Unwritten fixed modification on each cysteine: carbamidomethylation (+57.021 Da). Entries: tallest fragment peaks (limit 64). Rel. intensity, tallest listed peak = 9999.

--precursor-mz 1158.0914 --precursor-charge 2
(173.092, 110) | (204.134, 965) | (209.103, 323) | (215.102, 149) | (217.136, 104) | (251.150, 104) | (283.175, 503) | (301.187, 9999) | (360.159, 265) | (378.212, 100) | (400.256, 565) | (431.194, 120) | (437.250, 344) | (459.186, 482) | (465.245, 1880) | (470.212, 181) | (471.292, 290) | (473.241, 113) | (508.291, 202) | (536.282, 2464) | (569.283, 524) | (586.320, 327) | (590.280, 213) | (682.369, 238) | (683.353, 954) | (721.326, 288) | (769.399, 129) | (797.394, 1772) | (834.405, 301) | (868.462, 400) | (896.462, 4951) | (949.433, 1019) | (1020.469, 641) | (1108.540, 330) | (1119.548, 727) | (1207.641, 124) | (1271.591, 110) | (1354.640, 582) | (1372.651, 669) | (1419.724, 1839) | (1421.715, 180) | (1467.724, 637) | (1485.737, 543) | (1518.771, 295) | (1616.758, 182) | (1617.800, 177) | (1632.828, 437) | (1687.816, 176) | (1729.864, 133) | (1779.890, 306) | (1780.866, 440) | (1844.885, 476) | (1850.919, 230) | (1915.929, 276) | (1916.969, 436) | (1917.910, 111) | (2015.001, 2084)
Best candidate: DVIHAFNVPDYTLMLDAVPGK
How sure: 0.99
Formula: C106H163N25O31S | Share of listed intensity explained: 87% | Protein match: Putative heme-copper oxidase subunit II (coxB, A0A060HPG5) | Taxon: Nitrososphaera viennensis
Peak identities: y3 = 301.187, b8 = 896.462, b5 = 536.282, b18 = 2015.001, b4 = 465.245, y13 = 1419.724, b7 = 797.394, y2 = 204.134, b6 = 683.353, b12 = 1372.651, b13-H2O = 1467.724, b12-H2O = 1354.640, y4 = 400.256, b13 = 1485.737, y3-H2O = 283.175, b16 = 1844.885, y15 = 1632.828, a8 = 868.462, a4 = 437.250, b10 = 1108.540, y6 = 586.320, int(HA) = 209.103, y16 = 1779.890, y14 = 1518.771, y5 = 471.292, int(PDYTLM) = 721.326, b17 = 1915.929, int(MLD) = 360.159, y7-NH3 = 682.369, y17 = 1850.919, int(PDYTL) = 590.280, a5 = 508.291, b14 = 1616.758, int(HAFN) = 470.212, b2 = 215.102, b15 = 1729.864, a7 = 769.399, y11 = 1207.641, int(MLDA) = 431.194, int(LMLD) = 473.241, b11 = 1271.591, int(IH) = 251.150

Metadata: The sample is from Nitrososphaera viennensis EN76. Sample conditions: strain: EN76; material: cells; treatment: copper limitation (TETA chelator); time: 13 days; extract: TRIzol protein extract. Protein digestion was performed with trypsin. The data come from Q Exactive Plus. Note that fragments of known charge are reported as if singly charged.